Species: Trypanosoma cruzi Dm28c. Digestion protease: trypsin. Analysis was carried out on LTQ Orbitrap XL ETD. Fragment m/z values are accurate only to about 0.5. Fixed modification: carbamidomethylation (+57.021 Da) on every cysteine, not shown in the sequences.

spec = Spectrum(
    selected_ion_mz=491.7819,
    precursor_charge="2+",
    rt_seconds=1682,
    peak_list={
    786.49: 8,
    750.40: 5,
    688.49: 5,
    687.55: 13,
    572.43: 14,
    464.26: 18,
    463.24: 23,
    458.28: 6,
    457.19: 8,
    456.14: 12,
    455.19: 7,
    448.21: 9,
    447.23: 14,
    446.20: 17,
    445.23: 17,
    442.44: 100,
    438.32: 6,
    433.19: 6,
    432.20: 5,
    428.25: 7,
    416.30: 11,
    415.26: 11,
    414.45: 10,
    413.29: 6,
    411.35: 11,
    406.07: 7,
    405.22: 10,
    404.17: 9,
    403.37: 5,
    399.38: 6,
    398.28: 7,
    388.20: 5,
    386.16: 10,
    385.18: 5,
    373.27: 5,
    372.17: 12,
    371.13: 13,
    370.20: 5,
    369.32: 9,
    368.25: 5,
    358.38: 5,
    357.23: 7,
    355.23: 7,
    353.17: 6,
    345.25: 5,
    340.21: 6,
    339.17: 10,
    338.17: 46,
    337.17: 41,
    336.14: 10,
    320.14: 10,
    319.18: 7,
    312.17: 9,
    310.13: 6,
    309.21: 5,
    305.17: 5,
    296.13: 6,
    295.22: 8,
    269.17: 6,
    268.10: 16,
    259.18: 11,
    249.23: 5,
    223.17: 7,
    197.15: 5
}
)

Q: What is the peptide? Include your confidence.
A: VPVDPVTQK 0.95

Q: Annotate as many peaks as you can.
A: 442.44 = y(8)^2, 268.10 = a(3), 572.43 = y(5), 687.55 = y(6), 411.35 = b(4), 786.49 = y(7), 688.49 = y(6) M+1, 197.15 = b(2)

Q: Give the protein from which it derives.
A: sphinganine-1-phosphate aldolase (TCDM_06359, V5AWV1), residues 317 to 325.